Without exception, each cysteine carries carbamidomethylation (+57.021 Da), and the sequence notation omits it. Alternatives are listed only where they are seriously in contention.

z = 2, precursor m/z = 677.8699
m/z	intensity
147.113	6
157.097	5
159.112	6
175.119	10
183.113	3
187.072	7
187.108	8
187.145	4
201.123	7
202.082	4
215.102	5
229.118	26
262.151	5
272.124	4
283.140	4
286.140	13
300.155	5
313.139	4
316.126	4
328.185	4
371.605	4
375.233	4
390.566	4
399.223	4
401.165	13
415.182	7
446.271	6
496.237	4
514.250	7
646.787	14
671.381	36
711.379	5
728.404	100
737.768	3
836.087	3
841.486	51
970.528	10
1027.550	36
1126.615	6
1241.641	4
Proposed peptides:
#1 IDVGEIGPQALSR (confident)
Matched intensity: 86%; Bonds covered: 11 of 12; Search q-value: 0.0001; Residues the ladder does not order: P8-Q9
Interpreted peaks:
147.113	6	n/a
157.097	5	int VG
159.112	6	n/a
175.119	10	y1
183.113	3	n/a
187.072	7	int GE
187.108	8	int DV-CO
187.145	4	n/a
201.123	7	a2
202.082	4	n/a
215.102	5	int DV
229.118	26	b2
262.151	5	y2
272.124	4	int DVG
283.140	4	int GPQ
286.140	13	int VGE
300.155	5	int GEI
313.139	4	n/a
316.126	4	n/a
328.185	4	b3
371.605	4	n/a
375.233	4	y3
390.566	4	n/a
399.223	4	int VGEI
401.165	13	int DVGE
415.182	7	n/a
446.271	6	y4
496.237	4	b5-H2O
514.250	7	b5
646.787	14	n/a
671.381	36	y6
711.379	5	y7-NH3
728.404	100	y7
737.768	3	n/a
836.087	3	n/a
841.486	51	y8
970.528	10	y9
1027.550	36	y10
1126.615	6	y11
1241.641	4	y12

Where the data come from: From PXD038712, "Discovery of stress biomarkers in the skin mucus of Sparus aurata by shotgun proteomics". The specimen is from Sparus aurata. Conditions of this sample: material: skin mucus; treatment: hypoxia. Digestion of the proteins employed trypsin. Mass spectrometer used: Q Exactive.